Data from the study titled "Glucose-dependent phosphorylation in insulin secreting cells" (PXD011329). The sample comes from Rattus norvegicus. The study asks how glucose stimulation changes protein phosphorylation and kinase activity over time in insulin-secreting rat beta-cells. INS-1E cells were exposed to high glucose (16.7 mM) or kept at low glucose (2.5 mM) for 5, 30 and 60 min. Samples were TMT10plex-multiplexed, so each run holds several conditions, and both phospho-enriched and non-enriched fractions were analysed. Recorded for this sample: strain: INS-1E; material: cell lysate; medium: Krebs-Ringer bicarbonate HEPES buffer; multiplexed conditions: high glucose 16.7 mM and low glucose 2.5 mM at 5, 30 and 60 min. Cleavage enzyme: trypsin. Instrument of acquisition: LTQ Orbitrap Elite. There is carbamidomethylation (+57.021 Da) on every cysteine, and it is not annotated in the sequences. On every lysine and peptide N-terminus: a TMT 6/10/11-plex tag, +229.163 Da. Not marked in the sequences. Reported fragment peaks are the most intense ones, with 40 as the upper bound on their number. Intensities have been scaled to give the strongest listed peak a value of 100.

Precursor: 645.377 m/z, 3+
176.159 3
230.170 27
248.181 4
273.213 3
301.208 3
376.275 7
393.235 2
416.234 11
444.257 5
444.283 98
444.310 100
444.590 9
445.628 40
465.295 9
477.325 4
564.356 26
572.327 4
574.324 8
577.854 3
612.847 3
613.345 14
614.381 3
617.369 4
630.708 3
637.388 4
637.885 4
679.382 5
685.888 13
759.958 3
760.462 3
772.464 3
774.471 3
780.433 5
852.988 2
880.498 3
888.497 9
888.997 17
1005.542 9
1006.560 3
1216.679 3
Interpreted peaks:
- 376.275: y1 +K
- 477.325: y2 +T
- 564.356: y3 +S
- 679.382: y4 +N(deam)
- 780.433: y5 +T
- 1005.542: y7 +PQ
- 301.208: b1 +A
- 416.234: b2 +D
- 572.327: b4 +GV
- 465.295: b5^2 +K
- 577.854: b7^2 +PQ
- 685.888: b9^2 +TN(deam)
- 273.213: a1
- 230.170: tag ion
Plausible peptides:
#1 ADGVKPQTN(deam)STK, very high, 99%
PTMs: deamidation on N9; Explained intensity: 27%; Bond coverage: 9 of 11; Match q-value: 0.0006; From protein: Calcium/calmodulin-dependent protein kinase type II subunit beta (Camk2b, P08413); Position in protein: 349-360; Species: Rattus norvegicus; Observed mass: 1933.109 Da; Residues whose order the peaks leave open: G3-V4, P6-Q7